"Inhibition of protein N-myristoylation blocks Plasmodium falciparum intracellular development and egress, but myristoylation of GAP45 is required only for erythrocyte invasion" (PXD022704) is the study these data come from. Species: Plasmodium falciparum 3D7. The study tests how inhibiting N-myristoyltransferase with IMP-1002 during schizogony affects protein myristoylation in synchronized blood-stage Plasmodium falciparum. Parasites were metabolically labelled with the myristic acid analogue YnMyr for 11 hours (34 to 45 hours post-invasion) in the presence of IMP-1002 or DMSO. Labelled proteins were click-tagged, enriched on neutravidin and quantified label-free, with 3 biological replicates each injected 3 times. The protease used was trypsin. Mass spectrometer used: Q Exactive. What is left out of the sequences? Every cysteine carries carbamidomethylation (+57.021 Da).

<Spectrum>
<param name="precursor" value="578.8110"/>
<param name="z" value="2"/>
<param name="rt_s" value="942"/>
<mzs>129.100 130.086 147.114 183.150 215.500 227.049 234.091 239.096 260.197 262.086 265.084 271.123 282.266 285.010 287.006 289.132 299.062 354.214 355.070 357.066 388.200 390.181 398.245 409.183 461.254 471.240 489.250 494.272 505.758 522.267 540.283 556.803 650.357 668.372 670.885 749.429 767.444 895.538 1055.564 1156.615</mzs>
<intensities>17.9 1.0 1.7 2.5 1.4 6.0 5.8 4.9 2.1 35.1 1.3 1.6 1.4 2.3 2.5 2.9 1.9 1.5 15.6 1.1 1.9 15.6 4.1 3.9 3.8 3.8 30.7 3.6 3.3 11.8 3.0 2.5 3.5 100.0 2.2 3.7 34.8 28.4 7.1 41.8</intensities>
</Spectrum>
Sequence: TCKVPSSHLK (almost certain, 99%)
Modifications: only the fixed ones; Theoretical neutral mass: 1155.6070 Da; Precursor mass error: +0.4 ppm; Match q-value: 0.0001; Neutral mass: 1155.607 Da
Assigned peaks:
m/z 130.086: y1-NH3
m/z 147.114: y1
m/z 234.091: a2
m/z 260.197: y2
m/z 262.086: b2
m/z 289.132: int(CK)
m/z 388.200: int(CKV)
m/z 390.181: b3
m/z 409.183: int(PSSH)
m/z 461.254: a4
m/z 471.240: b4-H2O
m/z 489.250: b4
m/z 505.758: b9²⁺
m/z 522.267: int(PSSHL)
m/z 650.357: y6-H2O
m/z 668.372: y6
m/z 749.429: y7-H2O
m/z 767.444: y7
m/z 895.538: y8
m/z 1055.564: y9
m/z 1156.615: precursor